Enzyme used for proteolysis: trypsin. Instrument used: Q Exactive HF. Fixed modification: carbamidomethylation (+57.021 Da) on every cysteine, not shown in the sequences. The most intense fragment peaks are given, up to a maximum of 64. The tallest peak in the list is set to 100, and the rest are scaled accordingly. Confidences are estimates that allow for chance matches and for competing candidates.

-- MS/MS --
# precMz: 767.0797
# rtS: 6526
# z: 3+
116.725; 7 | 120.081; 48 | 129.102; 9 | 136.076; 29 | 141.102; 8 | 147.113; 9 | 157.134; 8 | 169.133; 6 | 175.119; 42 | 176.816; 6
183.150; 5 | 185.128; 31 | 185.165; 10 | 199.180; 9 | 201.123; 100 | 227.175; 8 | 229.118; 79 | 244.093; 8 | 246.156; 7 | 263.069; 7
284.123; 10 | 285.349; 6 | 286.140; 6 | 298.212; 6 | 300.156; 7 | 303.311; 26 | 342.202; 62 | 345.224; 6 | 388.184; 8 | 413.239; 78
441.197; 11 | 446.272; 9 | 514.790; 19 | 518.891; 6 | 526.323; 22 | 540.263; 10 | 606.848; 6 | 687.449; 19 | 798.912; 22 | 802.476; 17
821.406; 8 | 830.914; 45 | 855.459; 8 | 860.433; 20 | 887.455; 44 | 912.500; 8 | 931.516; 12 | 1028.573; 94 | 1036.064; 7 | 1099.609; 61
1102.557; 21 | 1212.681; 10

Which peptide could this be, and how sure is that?
1. DIIAILGM(ox)DELAPEDKLTVAR: 0.99

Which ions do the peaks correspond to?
{"internal-IA-CO": 157.134, "y1": 175.119, "internal-IA": 185.128, "internal-II-CO": 199.180, "a2": 201.123, "internal-II": 227.175, "b2": 229.118, "y2": 246.156, "internal-M(ox)D": 263.069, "internal-IIA": 298.212, "b3": 342.202, "y3": 345.224, "b4": 413.239, "y4": 446.272, "y9²⁺": 514.790, "b5": 526.323, "y11²⁺": 606.848, "y6": 687.449, "y15-CH4SO²⁺": 798.912, "y7": 802.476, "y15²⁺": 830.914, "y16-CH4SO²⁺": 855.459, "y16²⁺": 887.455, "y8": 931.516, "y9": 1028.573, "y19²⁺": 1036.064, "y10": 1099.609}

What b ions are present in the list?
b2, b3, b4 and b5.

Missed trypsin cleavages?
It contains 1, located after K16.

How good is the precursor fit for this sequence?
Expected m/z 767.0786; deviation +1.4 ppm.